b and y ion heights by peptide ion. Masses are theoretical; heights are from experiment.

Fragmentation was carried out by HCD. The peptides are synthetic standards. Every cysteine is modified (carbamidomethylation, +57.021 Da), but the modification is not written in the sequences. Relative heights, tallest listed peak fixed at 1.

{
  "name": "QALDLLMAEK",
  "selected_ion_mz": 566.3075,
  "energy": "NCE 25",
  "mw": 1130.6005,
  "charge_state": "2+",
  "masses": [147.113, 200.103, 276.155, 296.162, 313.187, 347.193, 466.760, 478.233, 591.317, 704.401, 819.428, 932.512, 1003.549],
  "heights": [0.15, 0.31, 0.15, 0.23, 0.15, 0.38, 0.31, 0.77, 1.00, 0.69, 1.00, 1.00, 0.15],
  "ann": ["y1", "b2", "y2", "y5(2+)", "b3", "y3", "y8(2+)", "y4", "y5", "y6", "y7", "y8", "y9"]
}

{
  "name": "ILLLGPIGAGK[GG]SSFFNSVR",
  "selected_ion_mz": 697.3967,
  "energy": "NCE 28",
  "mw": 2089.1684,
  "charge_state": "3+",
  "masses": [175.119, 227.175, 274.187, 340.259, 361.219, 453.344, 475.262, 621.815, 622.331, 657.333, 685.844, 742.386, 769.399, 790.913, 819.423, 856.431, 875.965, 932.507, 943.463, 989.049, 1185.601, 1242.623, 1370.681],
  "heights": [0.05, 0.62, 0.02, 0.36, 0.04, 0.04, 0.04, 0.05, 0.10, 0.03, 0.13, 0.03, 0.08, 0.46, 1.00, 0.08, 0.51, 0.65, 0.18, 0.09, 0.03, 0.12, 0.10],
  "ann": ["y1", "b2", "y2", "b3", "y3", "b4", "y4", "y10(2+)", "y5", "y11(2+)", "y12(2+)", "y13(2+)", "y6", "y14(2+)", "y15(2+)", "y7", "y16(2+)", "y17(2+)", "y8", "y18(2+)", "y9", "y10", "y12"]
}

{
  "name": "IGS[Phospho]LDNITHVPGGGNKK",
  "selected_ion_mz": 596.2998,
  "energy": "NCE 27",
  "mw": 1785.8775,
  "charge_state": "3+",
  "masses": [147.113, 171.113, 329.188, 338.111, 378.722, 447.251, 497.775, 516.232, 554.317, 560.315, 565.766, 611.339, 657.368, 668.852, 725.394, 756.436, 808.893, 837.404, 893.495, 1031.456, 1130.524],
  "heights": [0.06, 0.11, 0.29, 0.05, 0.05, 0.06, 0.06, 0.24, 0.04, 0.03, 0.31, 0.16, 1.00, 0.29, 0.17, 0.06, 0.21, 0.35, 0.05, 0.06, 0.05],
  "ann": ["y1", "b2", "y7(2+)", "b3", "y8(2+)", "y9(2+)", "y10(2+)", "b9(2+)", "y11(2+)", "y6", "b10(2+)", "y12(2+)", "y7", "y13(2+)", "y14(2+)", "y8", "y15(2+)", "y16(2+)", "y9", "b9", "b10"]
}

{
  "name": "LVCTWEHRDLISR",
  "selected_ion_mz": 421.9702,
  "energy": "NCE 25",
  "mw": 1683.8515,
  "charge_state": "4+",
  "masses": [175.119, 213.160, 262.151, 375.235, 380.227, 404.548, 438.230, 448.757, 488.319, 491.574, 513.278, 524.596, 603.346, 606.318, 656.841, 736.857],
  "heights": [0.02, 0.07, 0.02, 0.02, 0.04, 0.01, 0.05, 0.19, 0.03, 1.00, 0.15, 0.34, 0.02, 0.35, 0.35, 0.14],
  "ann": ["y1", "b2", "y2", "y3", "y6(2+)", "y9(3+)", "y10(3+)", "y7(2+)", "y4", "y11(3+)", "y8(2+)", "y12(3+)", "y5", "y9(2+)", "y10(2+)", "y11(2+)"]
}

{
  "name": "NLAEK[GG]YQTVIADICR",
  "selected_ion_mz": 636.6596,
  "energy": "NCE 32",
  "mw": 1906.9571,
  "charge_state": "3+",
  "masses": [175.119, 228.134, 299.171, 335.150, 374.195, 428.214, 448.234, 531.764, 563.261, 634.298, 670.352, 740.882, 747.382, 787.415, 805.404, 833.415, 840.922, 846.450, 897.464, 947.498, 961.474, 1062.521, 1075.556, 1161.590, 1238.620],
  "heights": [0.08, 0.32, 0.11, 0.06, 0.02, 0.03, 0.27, 0.02, 0.32, 0.73, 0.03, 0.03, 1.00, 0.01, 0.02, 0.04, 0.02, 0.23, 0.01, 0.26, 0.02, 0.04, 0.09, 0.03, 0.10],
  "ann": ["y1", "b2", "b3", "y2", "y6(2+)", "b4", "y3", "b8(2+)", "y4", "y5", "b5", "y11(2+)", "y6", "b13(2+)", "y12(2+)", "b6", "y13(2+)", "y7", "y14(2+)", "y8", "b7", "b8", "y9", "b9", "y10"]
}

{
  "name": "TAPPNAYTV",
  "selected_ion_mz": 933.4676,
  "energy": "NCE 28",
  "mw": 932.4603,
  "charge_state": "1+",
  "masses": [552.278, 664.330, 715.341, 761.383, 816.389],
  "heights": [0.04, 0.04, 0.05, 1.00, 0.02],
  "ann": ["b6", "y6", "b7", "y7", "b8"]
}

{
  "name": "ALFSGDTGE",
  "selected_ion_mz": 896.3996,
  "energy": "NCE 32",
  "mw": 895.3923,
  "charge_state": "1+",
  "masses": [185.128, 205.082, 306.130, 332.197, 419.229, 421.157, 478.178, 565.210, 591.277, 692.325, 712.278],
  "heights": [1.00, 0.46, 0.65, 0.68, 0.35, 0.18, 0.20, 0.65, 0.31, 0.21, 0.63],
  "ann": ["b2", "y2", "y3", "b3", "b4", "y4", "y5", "y6", "b6", "b7", "y7"]
}

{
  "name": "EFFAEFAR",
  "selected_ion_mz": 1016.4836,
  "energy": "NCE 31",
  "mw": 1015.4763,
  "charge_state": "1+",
  "masses": [175.119, 246.156, 277.118, 393.224, 424.187, 495.224, 624.266, 740.373, 771.335, 887.441],
  "heights": [1.00, 0.14, 0.46, 0.68, 0.43, 0.19, 0.27, 0.13, 0.14, 0.57],
  "ann": ["y1", "y2", "b2", "y3", "b3", "b4", "b5", "y6", "b6", "y7"]
}

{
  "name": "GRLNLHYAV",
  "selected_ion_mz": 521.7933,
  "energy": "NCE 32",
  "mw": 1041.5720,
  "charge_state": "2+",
  "masses": [118.086, 189.123, 346.204, 352.187, 427.735, 441.257, 463.254, 489.246, 493.283, 554.341, 691.400, 854.463],
  "heights": [0.05, 0.05, 1.00, 0.03, 0.45, 0.05, 0.30, 0.03, 0.02, 0.41, 0.59, 0.02],
  "ann": ["y1", "y2", "b6(2+)", "y3", "b7(2+)", "b4", "b8(2+)", "y4", "y8(2+)", "b5", "b6", "b7"]
}

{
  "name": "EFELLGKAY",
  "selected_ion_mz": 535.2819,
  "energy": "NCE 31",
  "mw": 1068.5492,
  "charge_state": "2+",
  "masses": [182.081, 253.118, 276.163, 277.118, 332.705, 381.213, 406.161, 438.235, 519.245, 551.319, 632.329, 664.403, 793.445, 888.483],
  "heights": [0.25, 0.13, 0.04, 0.31, 0.02, 0.16, 0.24, 1.00, 0.06, 0.52, 0.01, 0.24, 0.17, 0.03],
  "ann": ["y1", "y2", "y5(2+)", "b2", "y6(2+)", "y3", "b3", "y4", "b4", "y5", "b5", "y6", "y7", "b8"]
}

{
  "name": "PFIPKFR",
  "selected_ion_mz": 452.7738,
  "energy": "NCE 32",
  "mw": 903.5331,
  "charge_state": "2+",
  "masses": [175.119, 245.128, 274.171, 322.187, 330.713, 358.213, 450.282, 547.335, 660.419, 807.488],
  "heights": [0.11, 0.60, 0.03, 0.03, 0.02, 0.04, 0.04, 1.00, 0.31, 0.24],
  "ann": ["y1", "b2", "y4(2+)", "y2", "y5(2+)", "b3", "y3", "y4", "y5", "y6"]
}

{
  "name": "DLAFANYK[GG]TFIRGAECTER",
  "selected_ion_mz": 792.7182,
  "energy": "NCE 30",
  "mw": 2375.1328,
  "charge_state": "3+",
  "masses": [175.119, 229.118, 300.155, 447.224, 489.725, 518.261, 546.267, 565.240, 619.801, 670.325, 791.394, 822.341, 872.925, 929.947, 965.465, 1039.000, 1074.518],
  "heights": [0.06, 0.47, 0.39, 0.05, 0.02, 0.02, 0.01, 0.03, 0.06, 0.15, 0.24, 0.02, 0.25, 0.68, 1.00, 0.62, 0.44],
  "ann": ["y1", "b2", "b3", "b4", "y8(2+)", "b5", "y9(2+)", "y4", "y10(2+)", "y11(2+)", "y12(2+)", "y7", "y13(2+)", "y14(2+)", "y15(2+)", "y16(2+)", "y17(2+)"]
}